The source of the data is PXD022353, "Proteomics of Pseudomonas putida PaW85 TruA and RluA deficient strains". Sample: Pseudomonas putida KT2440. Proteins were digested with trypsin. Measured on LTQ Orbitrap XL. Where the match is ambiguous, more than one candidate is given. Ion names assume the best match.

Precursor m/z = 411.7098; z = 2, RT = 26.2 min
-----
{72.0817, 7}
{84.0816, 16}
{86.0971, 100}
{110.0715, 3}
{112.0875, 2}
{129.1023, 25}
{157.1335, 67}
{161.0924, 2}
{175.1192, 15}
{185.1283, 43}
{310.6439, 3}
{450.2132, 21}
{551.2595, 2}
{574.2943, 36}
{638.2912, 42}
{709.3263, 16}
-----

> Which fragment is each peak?
Imm-L/I	86.0971
Imm-R-NH3	112.0875
a2	157.1335
y1	175.1192
b2	185.1283
y6-H2O^2	310.6439
y4	450.2132
y5	551.2595
y6-CH4SO	574.2943
y6	638.2912
y7	709.3263

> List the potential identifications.
LASTGAM(ox)R
Posterior probability: 99%

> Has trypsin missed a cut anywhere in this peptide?
There are none.